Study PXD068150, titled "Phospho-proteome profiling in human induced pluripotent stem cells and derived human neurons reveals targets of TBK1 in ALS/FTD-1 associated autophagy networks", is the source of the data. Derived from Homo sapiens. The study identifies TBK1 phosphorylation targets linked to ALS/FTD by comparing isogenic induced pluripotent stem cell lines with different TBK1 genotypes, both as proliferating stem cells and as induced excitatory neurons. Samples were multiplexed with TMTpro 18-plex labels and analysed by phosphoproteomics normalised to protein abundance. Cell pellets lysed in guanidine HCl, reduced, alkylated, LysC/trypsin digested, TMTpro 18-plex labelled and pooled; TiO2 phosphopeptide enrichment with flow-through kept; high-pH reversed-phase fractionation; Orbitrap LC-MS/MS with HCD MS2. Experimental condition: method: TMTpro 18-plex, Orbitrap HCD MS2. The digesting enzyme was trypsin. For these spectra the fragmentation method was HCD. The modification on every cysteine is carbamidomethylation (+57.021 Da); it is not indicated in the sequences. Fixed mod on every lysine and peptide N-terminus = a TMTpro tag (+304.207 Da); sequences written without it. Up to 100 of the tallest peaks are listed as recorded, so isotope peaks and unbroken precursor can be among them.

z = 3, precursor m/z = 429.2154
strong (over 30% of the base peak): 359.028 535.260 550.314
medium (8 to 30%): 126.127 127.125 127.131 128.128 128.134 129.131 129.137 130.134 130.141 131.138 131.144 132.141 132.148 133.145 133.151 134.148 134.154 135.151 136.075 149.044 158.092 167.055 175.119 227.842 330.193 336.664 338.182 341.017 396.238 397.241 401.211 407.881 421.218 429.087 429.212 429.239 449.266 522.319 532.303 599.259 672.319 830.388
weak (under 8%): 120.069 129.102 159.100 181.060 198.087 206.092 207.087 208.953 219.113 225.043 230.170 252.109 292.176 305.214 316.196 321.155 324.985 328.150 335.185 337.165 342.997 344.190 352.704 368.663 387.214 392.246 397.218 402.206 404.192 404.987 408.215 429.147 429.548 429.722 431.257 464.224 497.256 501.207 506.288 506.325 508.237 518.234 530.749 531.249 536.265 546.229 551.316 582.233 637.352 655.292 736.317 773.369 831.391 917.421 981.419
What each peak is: 175.12 -> y1 +R; 338.18 -> y2 +Y; 599.26 -> y4 +NM(ox); 736.32 -> y5 +H; 368.66 -> y5^2+; 392.25 -> b1 +S; 449.27 -> b2 +G; 550.31 -> b3 +T; 344.19 -> b4^2+ +H; 401.21 -> b5^2+ +N; 158.09 -> y1-NH3; 321.16 -> y2-NH3; 421.22 -> y3-CH4SO; 535.26 -> y4-CH4SO; 582.23 -> y4-NH3; 672.32 -> y5-CH4SO; 336.66 -> y5-CH4SO^2+; 773.37 -> y6-CH4SO; 830.39 -> y7-CH4SO; 431.26 -> b2-H2O; 532.30 -> b3-H2O; 335.19 -> b4-H2O^2+; 522.32 -> a3; 407.88 -> precursor-CH4SO^3+; 429.21 -> precursor^3+; 136.08 -> imm Y; 305.21 -> tag ion; 126.13 -> reporter ion; 127.13 -> reporter ion; 127.13 -> reporter ion; 128.13 -> reporter ion; 128.13 -> reporter ion; 129.13 -> reporter ion; 129.14 -> reporter ion; 130.13 -> reporter ion; 130.14 -> reporter ion; 131.14 -> reporter ion; 131.14 -> reporter ion; 132.14 -> reporter ion; 132.15 -> reporter ion; 133.15 -> reporter ion; 133.15 -> reporter ion; 134.15 -> reporter ion; 134.15 -> reporter ion; 135.15 -> reporter ion; 337.17 -> y5-CH4SO^2+ iso1; 408.22 -> precursor-CH4SO^3+ iso1; 429.55 -> precursor^3+ iso1; 536.27 -> y4-CH4SO iso1; 551.32 -> b3 iso1; 831.39 -> y7-CH4SO iso1
Proposed peptide: SGTHNM(ox)YR
Reliability: very strong, 99%
Molecular formula: C47[13C]7H85N15[15N]2O17S
Share of listed intensity explained: 65%
From protein: Large ribosomal subunit protein eL20 (RPL18A, Q02543)
Location: 88-95
Organism: Homo sapiens
Precursor neutral mass: 1284.624 Da
Order not shown by the fragments: none